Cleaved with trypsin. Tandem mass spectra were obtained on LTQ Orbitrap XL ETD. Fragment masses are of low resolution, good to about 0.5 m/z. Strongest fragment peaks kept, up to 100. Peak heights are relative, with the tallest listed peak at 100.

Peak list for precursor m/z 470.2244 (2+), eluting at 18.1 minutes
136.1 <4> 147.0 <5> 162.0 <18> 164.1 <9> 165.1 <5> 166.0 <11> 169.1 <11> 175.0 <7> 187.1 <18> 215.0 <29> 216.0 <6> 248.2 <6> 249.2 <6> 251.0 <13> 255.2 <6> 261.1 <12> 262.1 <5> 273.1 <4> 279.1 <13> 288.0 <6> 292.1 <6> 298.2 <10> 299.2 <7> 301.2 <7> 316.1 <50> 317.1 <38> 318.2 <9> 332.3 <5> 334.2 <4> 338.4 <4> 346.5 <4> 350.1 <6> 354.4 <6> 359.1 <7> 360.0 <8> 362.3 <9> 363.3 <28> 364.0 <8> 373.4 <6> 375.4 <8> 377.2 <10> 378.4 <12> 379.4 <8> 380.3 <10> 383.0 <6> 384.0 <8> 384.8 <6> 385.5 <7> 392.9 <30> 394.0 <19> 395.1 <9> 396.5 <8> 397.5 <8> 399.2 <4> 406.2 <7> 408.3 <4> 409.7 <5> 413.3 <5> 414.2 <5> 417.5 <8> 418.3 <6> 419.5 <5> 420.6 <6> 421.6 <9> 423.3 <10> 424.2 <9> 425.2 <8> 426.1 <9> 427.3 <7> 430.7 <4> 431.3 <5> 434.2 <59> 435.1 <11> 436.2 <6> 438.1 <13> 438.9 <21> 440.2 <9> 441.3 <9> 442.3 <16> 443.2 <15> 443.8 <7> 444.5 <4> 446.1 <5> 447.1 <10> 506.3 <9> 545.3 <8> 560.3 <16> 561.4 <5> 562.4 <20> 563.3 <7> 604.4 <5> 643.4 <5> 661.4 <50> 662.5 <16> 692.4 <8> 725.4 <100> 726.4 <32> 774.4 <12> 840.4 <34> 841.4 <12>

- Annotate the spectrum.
  147.0 (y1 +K) | 248.2 (y2 +T) | 377.2 (y3 +E) | 434.2 (y4 +G) | 562.4 (y5 +Q) | 725.4 (y6 +Y) | 363.3 (y6^2) | 840.4 (y7 +D) | 215.0 (b2 +VD) | 378.4 (b3 +Y) | 506.3 (b4 +Q) | 692.4 (b6 +GE) | 187.1 (a2) | 350.1 (a3) | 136.1 (Imm-Y) | 435.1 (y4 M+1) | 726.4 (y6 M+1) | 841.4 (y7 M+1)

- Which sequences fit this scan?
  VDYQGETK
Posterior probability: 99%

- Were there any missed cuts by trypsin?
  No.

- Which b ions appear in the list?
  b2, b3, b4 and b6.

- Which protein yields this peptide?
  Heat shock protein 70 (Hsp70) (ECC02_013259, A0A7J6XJN4), residues 105 to 112 (shared; other genes: 3).